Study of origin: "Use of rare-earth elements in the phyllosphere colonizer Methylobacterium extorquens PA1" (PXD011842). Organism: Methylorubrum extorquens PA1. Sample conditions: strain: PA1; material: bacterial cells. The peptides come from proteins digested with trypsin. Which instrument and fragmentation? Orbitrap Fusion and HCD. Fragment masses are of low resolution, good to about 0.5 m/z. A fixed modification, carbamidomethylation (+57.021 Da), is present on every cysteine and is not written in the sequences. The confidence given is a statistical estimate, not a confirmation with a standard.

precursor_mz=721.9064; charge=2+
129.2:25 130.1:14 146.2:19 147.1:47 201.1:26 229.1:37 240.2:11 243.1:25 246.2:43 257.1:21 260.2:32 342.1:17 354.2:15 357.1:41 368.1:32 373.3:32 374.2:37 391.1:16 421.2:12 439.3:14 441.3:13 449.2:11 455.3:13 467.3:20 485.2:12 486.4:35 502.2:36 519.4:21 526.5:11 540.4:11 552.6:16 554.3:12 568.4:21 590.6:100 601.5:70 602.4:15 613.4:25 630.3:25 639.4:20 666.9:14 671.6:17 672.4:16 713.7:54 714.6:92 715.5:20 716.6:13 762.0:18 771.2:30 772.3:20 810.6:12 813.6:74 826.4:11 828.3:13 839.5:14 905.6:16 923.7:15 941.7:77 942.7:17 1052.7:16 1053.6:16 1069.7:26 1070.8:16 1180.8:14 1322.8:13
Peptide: MNQQQVIDLLLK (prob. 99%)
Monoisotopic mass: 1441.7963 Da; Explained intensity: 53%; Bond coverage: 10 of 11; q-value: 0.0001; Measured neutral mass: 1441.798 Da; Order not fixed by the main ion series: M1-N2
Fragment annotation: 129.2 [y1-H2O], 147.1 [y1], 229.1 [b2-NH3], 246.2 [b2], 260.2 [y2], 357.1 [b3-NH3], 373.3 [y3], 374.2 [b3], 485.2 [b4-NH3], 486.4 [y4], 502.2 [b4], 601.5 [y5], 602.4 [y5 isotope], 613.4 [b5-NH3], 630.3 [b5], 714.6 [y6], 715.5 [y6 isotope], 813.6 [y7], 923.7 [y8-H2O], 941.7 [y8], 942.7 [y8 isotope], 1052.7 [y9-NH3], 1069.7 [y9], 1070.8 [y9 isotope], 1180.8 [y10-NH3]